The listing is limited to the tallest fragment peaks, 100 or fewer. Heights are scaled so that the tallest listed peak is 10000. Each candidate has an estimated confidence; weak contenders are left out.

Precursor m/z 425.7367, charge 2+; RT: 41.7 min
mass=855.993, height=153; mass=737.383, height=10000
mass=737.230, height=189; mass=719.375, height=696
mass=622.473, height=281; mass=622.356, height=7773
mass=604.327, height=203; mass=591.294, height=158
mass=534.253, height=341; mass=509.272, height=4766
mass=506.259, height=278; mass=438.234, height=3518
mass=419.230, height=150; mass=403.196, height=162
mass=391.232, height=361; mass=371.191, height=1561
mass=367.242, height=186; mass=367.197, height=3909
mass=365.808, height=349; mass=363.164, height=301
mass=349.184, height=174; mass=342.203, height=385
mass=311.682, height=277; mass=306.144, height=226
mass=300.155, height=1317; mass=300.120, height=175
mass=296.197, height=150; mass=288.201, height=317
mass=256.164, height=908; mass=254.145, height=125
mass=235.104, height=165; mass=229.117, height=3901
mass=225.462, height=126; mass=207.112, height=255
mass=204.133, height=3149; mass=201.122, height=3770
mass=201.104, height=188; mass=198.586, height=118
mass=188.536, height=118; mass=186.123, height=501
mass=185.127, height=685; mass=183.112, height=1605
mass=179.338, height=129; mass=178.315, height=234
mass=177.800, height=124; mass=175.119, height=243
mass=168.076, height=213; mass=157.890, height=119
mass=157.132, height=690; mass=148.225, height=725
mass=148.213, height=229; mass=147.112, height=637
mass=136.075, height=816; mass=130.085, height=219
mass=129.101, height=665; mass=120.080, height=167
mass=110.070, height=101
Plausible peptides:
#1 IDLAAYGK, probability 0.99
Modified residues: none; Chemical formula: C39H63N9O12; Calculated mass: 849.4596 Da; Error: -0.9 ppm; Backbone bonds with an ion: 7 of 7; Neutral mass: 849.459 Da; Order not shown by the fragments: none
Peaks accounted for: y1-H2O 129.101, y1-NH3 130.085, immonium Y 136.075, y1 147.112, int LA-CO 157.132, int LA 185.127, y2-H2O 186.123, a2 201.122, y2 204.133, b2 229.117, int LAA 256.164, int DLA 300.155, int AAY 306.144, y6^2+ 311.682, b3 342.203, int AAYG 363.164, y3 367.197, int DLAA 371.191, int LAAY 419.230, y4 438.234, y5 509.272, y6 622.356, y7-H2O 719.375, y7 737.383

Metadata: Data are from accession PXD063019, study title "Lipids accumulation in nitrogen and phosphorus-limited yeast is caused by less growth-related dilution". Species listed for the study: Yarrowia lipolytica and Rhodotorula toruloides. Conditions of this sample: strain: IFO0880; material: cells; method: label-free data-dependent acquisition, Orbitrap Fusion Lumos. Digestion enzyme: trypsin. Fragmentation type: HCD.